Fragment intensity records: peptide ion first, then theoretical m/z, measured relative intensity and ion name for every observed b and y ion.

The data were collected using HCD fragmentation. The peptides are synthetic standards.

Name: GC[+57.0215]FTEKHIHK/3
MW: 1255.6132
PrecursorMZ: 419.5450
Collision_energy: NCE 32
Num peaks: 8
147.113 78 y1+
218.059 64 b2+
284.172 45 y2+
446.754 100 y7++
520.288 99 y8++
534.315 44 y4+
662.410 40 y5+
791.452 36 y6+

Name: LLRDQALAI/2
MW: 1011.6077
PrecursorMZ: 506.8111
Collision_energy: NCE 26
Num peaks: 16
132.102 33 y1+
203.139 57 y2+
227.175 1 b2+
313.685 1 b5++
316.223 2 y3+
349.203 16 b6++
383.277 1 b3+
405.745 14 b7++
441.264 10 b8++
498.303 4 b4+
626.362 4 b5+
697.399 56 b6+
786.447 3 y7+
810.483 100 b7+
881.520 61 b8+
899.531 2 y8+

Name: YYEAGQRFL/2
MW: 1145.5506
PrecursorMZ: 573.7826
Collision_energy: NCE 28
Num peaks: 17
132.102 1 y1+
279.170 2 y2+
327.134 30 b2+
410.719 1 y7++
434.701 1 b7++
435.271 4 y3+
456.177 13 b3+
492.251 3 y8++
508.235 1 b8++
527.214 3 b4+
563.330 4 y4+
620.352 33 y5+
691.389 54 y6+
820.431 100 y7+
868.395 2 b7+
983.495 18 y8+
1015.463 1 b8+

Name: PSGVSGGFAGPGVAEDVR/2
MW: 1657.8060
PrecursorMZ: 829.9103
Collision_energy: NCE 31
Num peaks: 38
175.119 14 y1+
185.092 18 b2+
242.114 46 b3+
274.187 100 y2+
341.182 46 b4+
389.214 10 y3+
428.214 17 b5+
485.235 3 b6+
518.257 8 y4+
542.257 7 b7+
559.285 1 y11++
589.294 28 y5+
616.307 2 y13++
659.823 2 y14++
688.362 4 y6+
689.325 15 b8+
709.357 2 y15++
737.868 4 y16++
745.384 6 y7+
760.362 17 b9+
781.384 5 y17++
817.384 10 b10+
842.437 47 y8+
899.458 96 y9+
914.437 1 b11+
970.495 68 y10+
1070.526 5 b13+
1117.564 22 y11+
1141.564 3 b14+
1174.585 25 y12+
1231.607 49 y13+
1270.606 2 b15+
1318.639 84 y14+
1385.633 12 b16+
1417.707 6 y15+
1474.729 10 y16+
1484.702 2 b17+
1561.760 8 y17+

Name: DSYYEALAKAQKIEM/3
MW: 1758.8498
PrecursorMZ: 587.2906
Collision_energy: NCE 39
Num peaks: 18
150.058 100 y1+
203.066 95 b2+
279.101 32 y2+
366.130 13 b3+
392.185 9 y3+
424.239 23 y7++
459.758 20 y8++
516.299 10 y9++
520.280 54 y4+
551.818 24 y10++
616.339 30 y11++
648.339 24 y5+
697.871 40 y12++
719.376 44 y6+
847.471 49 y7+
918.508 57 y8+
1031.592 18 y9+
1102.629 21 y10+

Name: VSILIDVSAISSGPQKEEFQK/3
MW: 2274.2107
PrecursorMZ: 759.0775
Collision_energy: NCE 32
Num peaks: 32
147.113 21 y1+
187.108 58 b2+
275.171 13 y2+
300.192 56 b3+
413.276 40 b4+
422.240 27 y3+
526.360 4 b5+
545.780 4 y9++
551.282 15 y4+
589.296 11 y10++
632.812 24 y11++
641.387 4 b6+
680.325 19 y5+
689.354 19 y12++
724.873 21 y13++
768.389 59 y14++
808.420 16 y6+
817.923 51 y15++
875.436 96 y16++
931.978 97 y17++
936.479 4 y7+
988.520 59 y18++
1033.531 29 y8+
1045.062 11 y19++
1088.578 19 y20++
1090.553 45 y9+
1177.585 42 y10+
1264.617 100 y11+
1377.701 36 y12+
1448.738 12 y13+
1535.770 22 y14+
1749.865 4 y16+

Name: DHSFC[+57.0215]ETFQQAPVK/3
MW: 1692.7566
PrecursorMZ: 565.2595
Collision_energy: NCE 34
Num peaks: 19
147.113 100 y1+
244.100 2 b4++
246.181 9 y2+
253.093 41 b2+
324.116 4 b5++
340.125 23 b3+
343.234 68 y3+
388.637 2 b6++
409.232 4 y7++
414.271 33 y4+
439.161 7 b7++
487.194 19 b4+
542.330 22 y5+
647.224 20 b5+
670.388 30 y6+
776.267 19 b6+
817.457 20 y7+
877.315 9 b7+
918.504 5 y8+

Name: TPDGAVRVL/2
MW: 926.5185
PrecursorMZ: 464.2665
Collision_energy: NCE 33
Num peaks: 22
132.102 2 y1+
199.108 12 b2+
231.170 1 y2+
243.674 1 y4++
279.192 1 y5++
307.703 1 y6++
314.135 5 b3+
349.185 3 b7++
365.216 1 y7++
371.156 1 b4+
387.271 8 y3+
398.719 2 b8++
413.743 79 y8++
442.193 1 b5+
486.340 17 y4+
541.262 1 b6+
557.377 9 y5+
614.398 78 y6+
697.363 1 b7+
729.425 100 y7+
796.431 1 b8+
826.478 14 y8+

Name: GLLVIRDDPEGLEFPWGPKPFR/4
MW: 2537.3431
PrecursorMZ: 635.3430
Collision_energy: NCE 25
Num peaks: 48
171.113 42 b2+
175.119 1 y1+
284.197 60 b3+
322.698 1 y5++
326.729 1 b6++
328.852 1 y8+++
351.208 2 y6++
383.265 17 b4+
419.240 4 y3+
420.889 1 y10+++
441.756 3 b8++
444.248 1 y7++
458.584 4 y11+++
477.591 3 y12+++
490.282 2 b9++
492.774 25 y8++
496.349 2 b5+
552.956 28 y14+++
554.803 8 b10++
566.309 37 y9++
583.314 7 b11++
591.298 1 y15+++
630.830 54 y10++
639.856 3 b12++
644.388 3 y5+
652.450 1 b6+
681.674 13 y17+++
687.372 11 y11++
701.409 3 y6+
704.378 2 b13++
715.883 61 y12++
719.369 90 y18+++
752.392 100 y19+++
767.477 1 b7+
780.404 8 y13++
790.086 82 y20+++
828.930 13 y14++
882.504 12 b8+
887.489 2 y7+
943.957 1 y16++
979.557 1 b9+
984.541 5 y8+
996.515 2 b18++
1108.600 3 b10+
1131.610 1 y9+
1165.621 4 b11+
1260.652 1 y10+
1278.705 1 b12+

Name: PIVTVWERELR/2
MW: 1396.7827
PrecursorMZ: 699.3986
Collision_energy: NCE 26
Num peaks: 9
175.119 37 y1+
211.144 15 b2+
288.203 100 y2+
310.213 12 b3+
411.260 5 b4+
417.246 4 y3+
573.347 24 y4+
1110.594 72 b9+
1223.678 17 b10+

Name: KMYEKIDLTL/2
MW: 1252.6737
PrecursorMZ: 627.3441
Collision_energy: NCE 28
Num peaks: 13
132.102 21 y1+
233.150 83 y2+
260.143 17 b2+
454.731 29 b7++
511.273 39 b8++
552.249 26 b4+
561.797 48 b9++
702.440 16 y6+
793.428 21 b6+
908.455 41 b7+
994.546 100 y8+
1021.539 79 b8+
1125.586 77 y9+